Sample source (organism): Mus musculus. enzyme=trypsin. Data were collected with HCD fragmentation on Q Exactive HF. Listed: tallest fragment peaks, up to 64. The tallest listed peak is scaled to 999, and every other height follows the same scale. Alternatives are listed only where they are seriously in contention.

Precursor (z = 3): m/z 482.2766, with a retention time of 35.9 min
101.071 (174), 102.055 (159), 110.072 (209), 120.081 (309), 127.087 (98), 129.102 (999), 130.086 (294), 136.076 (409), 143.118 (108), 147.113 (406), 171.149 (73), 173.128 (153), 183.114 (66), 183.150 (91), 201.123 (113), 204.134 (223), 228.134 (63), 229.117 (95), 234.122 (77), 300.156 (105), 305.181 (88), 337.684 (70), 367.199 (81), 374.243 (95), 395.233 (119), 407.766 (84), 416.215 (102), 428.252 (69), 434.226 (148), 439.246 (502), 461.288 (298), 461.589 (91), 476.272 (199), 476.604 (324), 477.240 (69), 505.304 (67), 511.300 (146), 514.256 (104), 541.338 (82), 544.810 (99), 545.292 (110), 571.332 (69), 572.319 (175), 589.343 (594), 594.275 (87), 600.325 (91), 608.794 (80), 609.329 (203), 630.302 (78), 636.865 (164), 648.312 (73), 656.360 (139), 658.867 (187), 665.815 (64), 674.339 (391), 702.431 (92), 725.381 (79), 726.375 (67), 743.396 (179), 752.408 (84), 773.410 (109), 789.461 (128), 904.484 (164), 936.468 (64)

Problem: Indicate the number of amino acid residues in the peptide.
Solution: 13 amino acid residues.

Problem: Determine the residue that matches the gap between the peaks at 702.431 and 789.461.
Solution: With a residue mass of 87.032, serine (S) matches the gap of 87.030.

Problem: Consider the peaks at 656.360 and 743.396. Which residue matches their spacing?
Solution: The gap amounts to 87.036; the matching residue is serine (S) at residue mass 87.032.

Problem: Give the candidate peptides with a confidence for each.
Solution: KVEALDSLQSRAK (confidence 0.99)

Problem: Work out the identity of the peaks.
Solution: {"101.07": "immonium Q", "102.06": "immonium E", "129.10": "y(1)-H2O", "130.09": "y(1)-NH3", "147.11": "y(1)", "201.12": "y(2)-NH3", "300.16": "int(VEA)", "395.23": "y(7)²⁺", "416.22": "int(SLQS)", "428.25": "b(4)", "461.29": "y(4)", "476.27": "prec-H2O³⁺", "476.60": "prec-NH3³⁺", "541.34": "b(5)", "544.81": "y(10)²⁺", "571.33": "y(5)-H2O", "572.32": "y(5)-NH3", "589.34": "y(5)", "600.33": "y(11)-H2O²⁺", "609.33": "y(11)²⁺", "656.36": "b(6)", "658.87": "y(12)²⁺", "702.43": "y(6)", "725.38": "b(7)-H2O", "726.38": "b(7)-NH3", "743.40": "b(7)", "789.46": "y(7)", "904.48": "y(8)"}

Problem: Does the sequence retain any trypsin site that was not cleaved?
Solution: 2 skipped, after K1 and R11.